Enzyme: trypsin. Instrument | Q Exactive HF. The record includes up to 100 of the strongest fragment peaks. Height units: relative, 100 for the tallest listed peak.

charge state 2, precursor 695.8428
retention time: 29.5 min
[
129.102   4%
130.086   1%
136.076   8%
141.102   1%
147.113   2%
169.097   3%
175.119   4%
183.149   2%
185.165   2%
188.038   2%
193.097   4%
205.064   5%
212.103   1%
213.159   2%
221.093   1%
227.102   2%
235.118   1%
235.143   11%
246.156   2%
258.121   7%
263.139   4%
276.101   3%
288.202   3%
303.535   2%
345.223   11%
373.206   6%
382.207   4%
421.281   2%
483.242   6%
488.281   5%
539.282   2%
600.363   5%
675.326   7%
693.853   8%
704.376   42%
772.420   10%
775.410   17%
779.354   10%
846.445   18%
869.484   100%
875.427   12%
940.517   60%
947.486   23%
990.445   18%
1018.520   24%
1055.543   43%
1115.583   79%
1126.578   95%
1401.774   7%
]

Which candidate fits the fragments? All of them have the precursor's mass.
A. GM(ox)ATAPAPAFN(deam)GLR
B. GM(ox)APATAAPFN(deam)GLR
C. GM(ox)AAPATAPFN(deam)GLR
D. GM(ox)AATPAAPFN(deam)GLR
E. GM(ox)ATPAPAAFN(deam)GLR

B: GM(ox)APATAAPFN(deam)GLR. In terms of matched b and y ions, the counts are 8 for A, 11 for B, 9 for C, 9 for D and 7 for E.

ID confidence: highly likely, 95%
What each peak is: 175.119 [y1], 205.064 [b2], 212.103 [b3-CH4SO], 276.101 [b3], 288.202 [y2], 345.223 [y3], 704.376 [y6], 775.410 [y7], 846.445 [y8], 947.486 [y9], 1018.520 [y10], 1115.583 [y11]